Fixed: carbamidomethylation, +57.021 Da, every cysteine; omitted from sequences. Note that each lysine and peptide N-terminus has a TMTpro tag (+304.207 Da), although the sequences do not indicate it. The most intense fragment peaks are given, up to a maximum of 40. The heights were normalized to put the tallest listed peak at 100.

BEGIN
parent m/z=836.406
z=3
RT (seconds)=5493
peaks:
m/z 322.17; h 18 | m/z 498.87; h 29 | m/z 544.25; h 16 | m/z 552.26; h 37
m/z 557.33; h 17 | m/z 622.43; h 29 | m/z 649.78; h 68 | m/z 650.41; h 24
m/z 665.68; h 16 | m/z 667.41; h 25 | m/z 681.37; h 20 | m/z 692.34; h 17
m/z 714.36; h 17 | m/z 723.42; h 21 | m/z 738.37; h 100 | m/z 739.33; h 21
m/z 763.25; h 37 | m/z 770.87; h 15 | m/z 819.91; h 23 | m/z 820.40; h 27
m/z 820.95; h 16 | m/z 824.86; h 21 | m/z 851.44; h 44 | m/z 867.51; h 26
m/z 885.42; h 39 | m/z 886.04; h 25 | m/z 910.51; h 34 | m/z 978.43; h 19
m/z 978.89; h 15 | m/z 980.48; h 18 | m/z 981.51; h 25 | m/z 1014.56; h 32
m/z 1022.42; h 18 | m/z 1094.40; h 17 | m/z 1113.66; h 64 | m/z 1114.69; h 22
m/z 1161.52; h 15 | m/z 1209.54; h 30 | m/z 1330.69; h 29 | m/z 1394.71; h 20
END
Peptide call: GFLTGSFVNADNELGEDDFR, 0.99
Modifications: only the fixed ones | Elemental formula: C104[13C]7H164N26[15N]2O38 | Calculated mass: 2506.1937 Da | Cleavages seen: 13 of 19 | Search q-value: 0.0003 | Order not fixed by the main ion series: G1-L3, G5-S6, N9-A10, F19-R20
Peak identities:
322.17: y2+
552.26: y4+
557.33: b8++
622.43: b3+
649.78: b10++
681.37: y5+
723.42: b4+
738.37: y6+
739.33: y6+ isotope
819.91: b13-H2O++
851.44: y7+
867.51: b6+
885.42: b14++
978.43: b16++
980.48: y8+
1014.56: b7+
1094.40: y9+
1113.66: b8+
1114.69: b8+ isotope
1209.54: y10+
1394.71: y12+

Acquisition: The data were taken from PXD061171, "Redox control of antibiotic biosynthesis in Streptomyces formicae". The sample was taken from Streptomyces formicae. Digestion protease: trypsin. The mass spectrometer used was Orbitrap Eclipse, with CID as the fragmentation method. The fragment scans are low resolution (about ±0.5 m/z).